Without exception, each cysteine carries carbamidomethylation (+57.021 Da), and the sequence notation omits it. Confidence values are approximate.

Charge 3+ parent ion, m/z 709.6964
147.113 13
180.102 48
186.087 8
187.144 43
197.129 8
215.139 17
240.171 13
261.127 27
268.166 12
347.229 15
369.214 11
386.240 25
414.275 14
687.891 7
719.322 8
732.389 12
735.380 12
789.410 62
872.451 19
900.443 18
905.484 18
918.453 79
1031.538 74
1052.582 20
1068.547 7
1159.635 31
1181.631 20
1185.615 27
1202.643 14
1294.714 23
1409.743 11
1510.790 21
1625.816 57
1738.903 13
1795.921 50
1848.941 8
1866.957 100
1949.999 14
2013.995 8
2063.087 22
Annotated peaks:
mz,ion
147.113,y1
414.275,y4
1052.582,y10
1181.631,y11
1294.714,y12
1409.743,y13
1510.790,y14
1625.816,y15
1738.903,y16
1795.921,y17
1866.957,y18
2013.995,y19
261.127,b2
1848.941,y18-18
1949.999,y19-64
197.129,b2-64
268.166,b3-64
Candidate peptides:
1) IM(ox)AGIDTDIEGEARPQPGIK: confident, 99%
PTMs: oxidation on M2
Theoretical neutral mass: 2126.0678 Da
Error: -0.2 ppm
Share of listed intensity explained: 41%
Bonds covered: 12 of 19
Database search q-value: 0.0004
Precursor neutral mass: 2126.067 Da
Order not shown by the fragments: G11-Q16, P17-I19

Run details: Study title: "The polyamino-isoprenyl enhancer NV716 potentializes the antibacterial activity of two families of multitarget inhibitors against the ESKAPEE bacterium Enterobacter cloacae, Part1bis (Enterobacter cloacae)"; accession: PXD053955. The sample was sourced from Enterobacter cloacae. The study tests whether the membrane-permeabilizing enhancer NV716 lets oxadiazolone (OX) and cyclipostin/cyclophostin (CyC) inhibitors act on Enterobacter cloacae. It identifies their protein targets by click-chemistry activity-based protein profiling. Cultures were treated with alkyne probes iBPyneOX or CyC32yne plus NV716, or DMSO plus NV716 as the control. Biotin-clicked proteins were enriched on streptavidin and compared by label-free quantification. Sample details: strain: ATCC 23355; material: cell lysate; extract: streptavidin enrichment of click-labelled proteins. Cleaved with trypsin. Spectrometer: Q Exactive Plus. Peaks come from MaxQuant's processed lists, in which most multiply charged fragments are given as 1+.